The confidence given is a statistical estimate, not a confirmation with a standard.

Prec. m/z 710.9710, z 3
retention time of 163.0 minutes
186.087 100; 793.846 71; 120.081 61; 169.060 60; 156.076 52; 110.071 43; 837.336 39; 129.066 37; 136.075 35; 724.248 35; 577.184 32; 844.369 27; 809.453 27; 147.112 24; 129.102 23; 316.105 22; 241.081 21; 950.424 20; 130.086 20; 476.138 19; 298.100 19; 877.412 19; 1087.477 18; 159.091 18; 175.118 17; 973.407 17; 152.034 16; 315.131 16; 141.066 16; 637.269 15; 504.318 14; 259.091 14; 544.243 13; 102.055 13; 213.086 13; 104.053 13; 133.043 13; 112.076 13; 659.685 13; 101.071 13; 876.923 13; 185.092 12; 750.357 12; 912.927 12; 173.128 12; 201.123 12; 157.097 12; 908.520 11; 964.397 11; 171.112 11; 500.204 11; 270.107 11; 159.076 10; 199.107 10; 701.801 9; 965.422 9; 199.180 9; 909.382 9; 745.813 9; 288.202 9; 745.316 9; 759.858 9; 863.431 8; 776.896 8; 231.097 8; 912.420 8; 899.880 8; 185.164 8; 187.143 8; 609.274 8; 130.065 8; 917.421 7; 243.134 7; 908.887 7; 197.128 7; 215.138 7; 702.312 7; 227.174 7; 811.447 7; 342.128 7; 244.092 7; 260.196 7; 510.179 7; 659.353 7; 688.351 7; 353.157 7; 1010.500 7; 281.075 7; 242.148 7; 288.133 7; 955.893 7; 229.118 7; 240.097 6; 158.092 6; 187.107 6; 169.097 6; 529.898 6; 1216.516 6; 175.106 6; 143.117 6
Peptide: GQEETPSWEHILFTC[+57.0215]C[+57.0215]H (0.99)
Modified residues: carbamidomethylation on C15 and carbamidomethylation on C16
Molecular formula: C92H131N25O30S2
Calculated monoisotopic mass: 2129.8935 Da
Species: Homo sapiens
Order not fixed by the main ion series: G1-Q2
Identified fragments:
101.071 Q immonium
102.055 E immonium
110.071 H immonium
120.081 F immonium
133.043 C(cam) immonium
156.076 y1
157.097 int(PS-28)
158.092 a2
159.091 W immonium
169.060 b2-17
171.112 int(TP-28)
185.092 int(PS)
186.087 b2
199.107 int(TP)
199.180 int(IL-28)
213.086 int(ET-18)
227.174 int(IL)
231.097 int(ET)
241.081 int(EE-18)
259.091 int(EE)
298.100 b3-17
315.131 b3
316.105 y2
476.138 y3
544.243 y8^2
577.184 y4
637.269 int(PSWEH)
701.801 y10^2
724.248 y5
745.316 y11^2
745.813 y11^2+i
750.357 int(PSWEHI)
793.846 y12^2
837.336 y6
844.369 y13^2
899.880 b15-17^2
908.887 y14^2
909.382 y14^2+i
950.424 y7
964.397 y15-18^2
973.407 y15^2
1087.477 y8
1216.516 y9

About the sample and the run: The sample was sourced from Homo sapiens. Conditions of this sample: material: colorectal tissue, microdissected cells (FFPE); clinical group: adenoma. The spectra were recorded with HCD fragmentation.